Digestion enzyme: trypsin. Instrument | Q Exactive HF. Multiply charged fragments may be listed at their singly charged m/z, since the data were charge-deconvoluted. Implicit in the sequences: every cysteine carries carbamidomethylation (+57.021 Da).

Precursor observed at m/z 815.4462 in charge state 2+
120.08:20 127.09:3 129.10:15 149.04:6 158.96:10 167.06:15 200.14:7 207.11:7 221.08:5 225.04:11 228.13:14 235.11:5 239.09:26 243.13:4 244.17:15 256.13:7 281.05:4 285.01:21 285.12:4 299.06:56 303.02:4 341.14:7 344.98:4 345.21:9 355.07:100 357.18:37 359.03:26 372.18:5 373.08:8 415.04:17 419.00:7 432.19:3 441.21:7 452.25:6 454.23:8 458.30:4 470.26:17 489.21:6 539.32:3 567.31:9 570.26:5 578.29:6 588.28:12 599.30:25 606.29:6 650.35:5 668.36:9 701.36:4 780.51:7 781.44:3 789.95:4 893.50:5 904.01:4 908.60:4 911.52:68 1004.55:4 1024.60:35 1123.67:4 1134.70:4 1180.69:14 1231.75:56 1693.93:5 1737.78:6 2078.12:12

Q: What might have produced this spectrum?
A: FSGGTGVLPENILTPK, probability 99%

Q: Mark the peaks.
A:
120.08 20 imm(F)
127.09 3 ?
129.10 15 y(1)-H2O
149.04 6 ?
158.96 10 ?
167.06 15 ?
200.14 7 ?
207.11 7 a(2)
221.08 5 ?
225.04 11 ?
228.13 14 ?
235.11 5 b(2)
239.09 26 ?
243.13 4 ?
244.17 15 y(2)
256.13 7 ?
281.05 4 ?
285.01 21 ?
285.12 4 ?
299.06 56 ?
303.02 4 ?
341.14 7 int(PEN)
344.98 4 ?
345.21 9 y(3)
355.07 100 ?
357.18 37 int(ENI)
359.03 26 ?
372.18 5 ?
373.08 8 ?
415.04 17 ?
419.00 7 ?
432.19 3 b(5)-H2O
441.21 7 ?
452.25 6 ?
454.23 8 int(LPEN)
458.30 4 y(4)
470.26 17 int(ENIL)
489.21 6 b(6)-H2O
539.32 3 ?
567.31 9 int(PENIL)
570.26 5 ?
578.29 6 a(7)
588.28 12 b(7)-H2O
599.30 25 ?
606.29 6 b(7)
650.35 5 ?
668.36 9 int(PENILT)
701.36 4 b(8)-H2O
780.51 7 ?
781.44 3 ?
789.95 4 ?
893.50 5 y(8)-H2O
904.01 4 ?
908.60 4 ?
911.52 68 y(8)
1004.55 4 ?
1024.60 35 y(9)
1123.67 4 y(10)
1134.70 4 ?
1180.69 14 y(11)
1231.75 56 ?
1693.93 5 ?
1737.78 6 ?
2078.12 12 ?

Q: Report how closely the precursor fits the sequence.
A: Theoretical m/z 815.4460; mass error +0.3 ppm.

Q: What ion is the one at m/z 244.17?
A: You are looking at y(2) at m/z 244.17, which corresponds to the last 2 residues (PK), charge 1+.

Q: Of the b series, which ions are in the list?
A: b2 and b7.

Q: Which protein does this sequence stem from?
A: 1,4-dihydroxy-2-naphthoate octaprenyltransferase (menA, A0A060HDM2), residues 78 to 93.